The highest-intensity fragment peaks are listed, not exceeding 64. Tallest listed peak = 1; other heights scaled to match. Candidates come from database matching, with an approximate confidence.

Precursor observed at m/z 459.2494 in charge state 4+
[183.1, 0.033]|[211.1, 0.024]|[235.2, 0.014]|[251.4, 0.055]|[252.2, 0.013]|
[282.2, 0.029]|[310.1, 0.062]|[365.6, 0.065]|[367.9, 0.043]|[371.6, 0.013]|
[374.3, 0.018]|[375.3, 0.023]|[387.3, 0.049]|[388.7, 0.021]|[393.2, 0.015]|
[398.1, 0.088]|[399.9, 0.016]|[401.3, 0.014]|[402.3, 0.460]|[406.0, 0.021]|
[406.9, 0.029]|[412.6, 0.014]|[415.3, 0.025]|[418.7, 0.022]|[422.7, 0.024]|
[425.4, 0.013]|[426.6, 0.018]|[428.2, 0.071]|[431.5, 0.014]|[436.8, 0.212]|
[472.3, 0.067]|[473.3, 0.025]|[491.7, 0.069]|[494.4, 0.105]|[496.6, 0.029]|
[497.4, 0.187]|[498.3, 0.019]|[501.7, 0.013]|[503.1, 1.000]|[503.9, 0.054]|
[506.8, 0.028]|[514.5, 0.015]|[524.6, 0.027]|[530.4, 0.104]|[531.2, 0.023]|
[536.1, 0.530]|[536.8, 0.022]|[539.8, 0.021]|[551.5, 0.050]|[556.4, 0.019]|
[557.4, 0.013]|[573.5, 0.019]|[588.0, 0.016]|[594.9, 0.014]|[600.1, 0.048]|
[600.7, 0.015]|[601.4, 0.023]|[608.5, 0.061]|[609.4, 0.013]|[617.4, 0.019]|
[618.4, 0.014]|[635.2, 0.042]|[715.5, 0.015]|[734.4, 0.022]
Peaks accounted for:
m/z 211.1: b2-H2O
m/z 375.3: y3
m/z 436.8: y7²⁺
m/z 494.4: y8²⁺
m/z 503.1: y12³⁺
m/z 530.4: y13-H2O³⁺ or y13-NH3³⁺
m/z 536.1: y13³⁺
m/z 551.5: y9²⁺
m/z 608.5: y10²⁺
First choice: EVVYKNNDVRLELSR 99%
PTMs: none; Calculated mass: 1832.9745 Da; Precursor mass error: -3.2 ppm; Share of listed intensity explained: 49%; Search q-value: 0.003; Order not fixed by the main ion series: E1-V2, Y4-K5, V9-E12, L13-R15

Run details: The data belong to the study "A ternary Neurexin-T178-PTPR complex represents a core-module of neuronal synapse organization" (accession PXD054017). The study covers Mus musculus and Rattus norvegicus. Sample details: material: brain membrane fraction; treatment: affinity purification with anti-NRX1-3; method: Orbitrap Elite, CID top10. The digest was prepared with trypsin. Dissociation method: CID. Fragment m/z values are accurate only to about 0.5.